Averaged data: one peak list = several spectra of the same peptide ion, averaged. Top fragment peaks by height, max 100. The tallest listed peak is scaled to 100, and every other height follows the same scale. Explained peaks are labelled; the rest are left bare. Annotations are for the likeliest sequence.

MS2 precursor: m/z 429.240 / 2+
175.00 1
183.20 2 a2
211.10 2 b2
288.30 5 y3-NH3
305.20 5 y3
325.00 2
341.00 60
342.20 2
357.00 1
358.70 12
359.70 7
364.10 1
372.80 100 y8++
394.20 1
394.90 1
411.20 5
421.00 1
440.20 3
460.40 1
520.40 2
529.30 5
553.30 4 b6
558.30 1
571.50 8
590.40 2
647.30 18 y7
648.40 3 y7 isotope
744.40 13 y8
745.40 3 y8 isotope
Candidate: IPGGIDASK, 99%
Modifications: none | Molecular formula: C37H64N10O13 | Theoretical neutral mass: 856.4654 Da | Taxon: Schizosaccharomyces pombe | Residues the ladder does not order: G3-D6, A7-K9

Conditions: The specimen is from Schizosaccharomyces pombe. Fragment ions were generated by CID. Fragments were measured at unit resolution, so match them within 0.5 m/z.